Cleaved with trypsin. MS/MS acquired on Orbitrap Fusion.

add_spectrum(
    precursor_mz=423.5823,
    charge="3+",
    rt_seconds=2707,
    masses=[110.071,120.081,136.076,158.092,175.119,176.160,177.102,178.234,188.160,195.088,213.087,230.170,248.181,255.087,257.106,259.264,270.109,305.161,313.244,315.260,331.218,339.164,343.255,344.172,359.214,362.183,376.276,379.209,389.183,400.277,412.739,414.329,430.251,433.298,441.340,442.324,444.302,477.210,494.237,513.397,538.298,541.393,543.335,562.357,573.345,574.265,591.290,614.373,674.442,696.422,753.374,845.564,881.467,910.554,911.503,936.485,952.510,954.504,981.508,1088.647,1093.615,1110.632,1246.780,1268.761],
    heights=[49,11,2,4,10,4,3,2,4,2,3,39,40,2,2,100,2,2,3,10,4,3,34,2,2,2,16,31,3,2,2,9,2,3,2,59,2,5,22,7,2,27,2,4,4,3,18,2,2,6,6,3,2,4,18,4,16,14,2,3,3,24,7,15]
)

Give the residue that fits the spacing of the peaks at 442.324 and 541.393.
The two peaks differ by 99.069; this matches valine (V), residue mass 99.068.

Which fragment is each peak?
imm H: 110.07
imm F: 120.08
y1-NH3+: 158.09
y1+: 175.12
internal-PD: 213.09
cleaved tag: 230.17
internal-PDG: 270.11
y2-NH3+: 305.16
a1+: 315.26
b1+: 343.26
y3-NH3+: 362.18
y3+: 379.21
a2+: 414.33
b2+: 442.32
y4-NH3+: 477.21
y4+: 494.24
a3+: 513.40
b3+: 541.39
y5-NH3+: 574.27
y5+: 591.29

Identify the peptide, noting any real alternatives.
(+229.16)-LVVHPDGFR
Reliability: 99%
Next best: none in contention

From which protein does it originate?
UPF0157 protein YqkA (yqkA, P54564), residues 80 to 88.

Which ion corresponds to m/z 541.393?
At m/z 541.393: b3+, corresponding to the first 3 residues (LVV), charge 1+.

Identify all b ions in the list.
b1, b2 and b3.